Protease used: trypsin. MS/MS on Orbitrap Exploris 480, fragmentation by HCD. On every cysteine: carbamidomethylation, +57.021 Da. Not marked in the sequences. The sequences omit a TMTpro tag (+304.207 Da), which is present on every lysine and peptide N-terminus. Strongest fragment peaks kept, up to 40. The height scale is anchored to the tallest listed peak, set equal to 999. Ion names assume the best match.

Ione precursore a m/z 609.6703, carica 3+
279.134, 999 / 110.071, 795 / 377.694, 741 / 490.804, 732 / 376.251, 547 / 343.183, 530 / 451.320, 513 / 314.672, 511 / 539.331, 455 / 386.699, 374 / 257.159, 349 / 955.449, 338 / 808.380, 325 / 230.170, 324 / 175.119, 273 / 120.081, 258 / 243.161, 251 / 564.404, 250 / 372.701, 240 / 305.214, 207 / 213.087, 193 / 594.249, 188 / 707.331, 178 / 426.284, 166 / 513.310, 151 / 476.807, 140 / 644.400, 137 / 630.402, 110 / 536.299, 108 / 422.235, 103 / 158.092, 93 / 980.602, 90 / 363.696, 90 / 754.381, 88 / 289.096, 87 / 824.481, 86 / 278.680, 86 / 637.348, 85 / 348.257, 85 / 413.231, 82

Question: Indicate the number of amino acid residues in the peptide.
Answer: 10 residues long.

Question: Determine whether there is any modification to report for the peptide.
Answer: No, nothing to report.

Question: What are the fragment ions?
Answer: 279.134 = y2; 490.804 = b3++; 539.331 = b4++; 305.214 = intact tag; 426.284 = b2++; 644.400 = b6++; 980.602 = b3

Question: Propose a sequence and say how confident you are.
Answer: KNEPPLTCPY - secure